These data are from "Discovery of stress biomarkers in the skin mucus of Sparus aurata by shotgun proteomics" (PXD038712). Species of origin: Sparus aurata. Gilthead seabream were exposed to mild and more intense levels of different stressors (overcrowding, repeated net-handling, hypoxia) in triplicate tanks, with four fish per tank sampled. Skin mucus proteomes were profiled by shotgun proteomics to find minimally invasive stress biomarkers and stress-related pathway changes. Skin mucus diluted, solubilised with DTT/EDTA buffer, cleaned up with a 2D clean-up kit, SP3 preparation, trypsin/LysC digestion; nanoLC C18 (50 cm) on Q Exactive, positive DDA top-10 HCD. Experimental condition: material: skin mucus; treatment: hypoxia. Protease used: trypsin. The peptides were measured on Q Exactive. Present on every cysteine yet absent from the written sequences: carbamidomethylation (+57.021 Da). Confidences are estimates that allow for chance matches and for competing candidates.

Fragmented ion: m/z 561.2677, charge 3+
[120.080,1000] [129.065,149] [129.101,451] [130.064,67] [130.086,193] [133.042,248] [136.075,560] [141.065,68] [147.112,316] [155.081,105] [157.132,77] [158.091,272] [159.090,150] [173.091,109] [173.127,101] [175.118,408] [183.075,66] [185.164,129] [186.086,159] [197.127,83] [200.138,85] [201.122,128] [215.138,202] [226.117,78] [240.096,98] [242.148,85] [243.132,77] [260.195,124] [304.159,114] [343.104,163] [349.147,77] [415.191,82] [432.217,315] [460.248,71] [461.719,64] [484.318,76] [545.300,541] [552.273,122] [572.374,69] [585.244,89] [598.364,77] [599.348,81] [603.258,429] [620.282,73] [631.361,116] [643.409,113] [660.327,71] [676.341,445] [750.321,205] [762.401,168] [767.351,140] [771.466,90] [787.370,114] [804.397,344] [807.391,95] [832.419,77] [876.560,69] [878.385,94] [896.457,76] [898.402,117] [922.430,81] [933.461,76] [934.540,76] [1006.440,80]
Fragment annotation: y1 +R = 175.118; y2 +E = 304.159; y3 +Q = 432.217; y4 +I = 545.300; y5 +M = 676.341; y6 +Q = 804.397; b5 = 603.258; b6 +F = 750.321; b7 +Q = 878.385; b8 +Q = 1006.440; y1-NH3 = 158.091; y3-NH3 = 415.191; y6-NH3 = 787.370; b5-H2O = 585.244; internal IQ = 242.148; imm. F = 120.080
Top hit: KTEEDFQQMIQER - confident
Precursor mass error: +2.1 ppm
Backbone bonds with an ion: 8 of 12
From protein: E3 ubiquitin-protein ligase TRIM39-like (LOC115589113, A0A671VTT3)
Observed mass: 1680.781 Da
Order taken from the database: K1-D5